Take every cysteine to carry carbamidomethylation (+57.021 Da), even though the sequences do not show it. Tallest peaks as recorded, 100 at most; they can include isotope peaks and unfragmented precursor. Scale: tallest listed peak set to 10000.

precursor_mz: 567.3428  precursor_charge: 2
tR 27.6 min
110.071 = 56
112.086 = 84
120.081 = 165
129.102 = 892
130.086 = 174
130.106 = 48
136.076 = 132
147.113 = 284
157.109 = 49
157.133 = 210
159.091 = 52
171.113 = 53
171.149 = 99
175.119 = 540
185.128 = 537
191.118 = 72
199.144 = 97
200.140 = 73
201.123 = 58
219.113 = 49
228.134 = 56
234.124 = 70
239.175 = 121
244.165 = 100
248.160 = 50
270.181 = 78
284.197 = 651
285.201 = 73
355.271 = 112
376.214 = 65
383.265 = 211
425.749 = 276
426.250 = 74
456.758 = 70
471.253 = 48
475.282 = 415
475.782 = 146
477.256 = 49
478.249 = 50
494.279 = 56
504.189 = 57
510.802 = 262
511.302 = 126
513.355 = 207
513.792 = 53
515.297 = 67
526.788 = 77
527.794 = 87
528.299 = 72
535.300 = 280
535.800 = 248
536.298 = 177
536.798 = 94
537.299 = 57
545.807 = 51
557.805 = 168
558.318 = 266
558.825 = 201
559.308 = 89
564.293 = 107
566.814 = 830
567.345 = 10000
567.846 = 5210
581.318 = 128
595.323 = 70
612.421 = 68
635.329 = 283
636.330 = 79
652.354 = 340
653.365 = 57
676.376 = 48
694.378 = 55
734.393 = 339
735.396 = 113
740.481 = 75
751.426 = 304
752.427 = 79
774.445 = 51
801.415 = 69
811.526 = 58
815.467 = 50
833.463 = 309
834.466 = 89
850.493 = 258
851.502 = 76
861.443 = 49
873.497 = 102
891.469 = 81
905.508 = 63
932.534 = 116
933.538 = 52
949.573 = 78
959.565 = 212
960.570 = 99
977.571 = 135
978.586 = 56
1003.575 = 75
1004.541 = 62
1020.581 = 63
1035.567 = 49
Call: LAVVVASYRR
Certainty: 99%
Modified residues: none | Molecular formula: C51H88N16O13 | Calculated mass: 1132.6717 Da | Precursor mass error: -0.6 ppm | Share of listed intensity explained: 77% | Bond coverage: 8 of 9 | Precursor neutral mass: 1132.671 Da
Assignments:
- 112.086: immonium R-NH3
- 136.076: immonium Y
- 157.109: y1-H2O
- 157.133: a2
- 171.113: internal AV
- 171.149: internal VV-CO
- 175.119: y1
- 185.128: b2
- 199.144: internal VV
- 270.181: internal AVV
- 284.197: b3
- 285.201: b3 M+1
- 355.271: a4
- 376.214: y6²⁺
- 383.265: b4
- 425.749: y7²⁺
- 426.250: y7²⁺ M+1
- 475.282: y8²⁺
- 475.782: y8²⁺ M+1
- 477.256: y3-NH3
- 494.279: y3
- 510.802: y9²⁺
- 511.302: y9²⁺ M+1
- 564.293: y4-NH3
- 567.345: p²⁺
- 567.846: p²⁺ M+1
- 581.318: y4
- 635.329: y5-NH3
- 636.330: y5-NH3 M+1
- 652.354: y5
- 734.393: y6-NH3
- 735.396: y6-NH3 M+1
- 751.426: y6
- 752.427: y6 M+1
- 833.463: y7-NH3
- 834.466: y7-NH3 M+1
- 850.493: y7
- 851.502: y7 M+1
- 932.534: y8-NH3
- 933.538: y8-NH3 M+1
- 959.565: b9
- 960.570: b9 M+1
- 1003.575: y9-NH3

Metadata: The sample: run type: standard. MS2 fragmentation method: HCD. Material: synthetic peptides.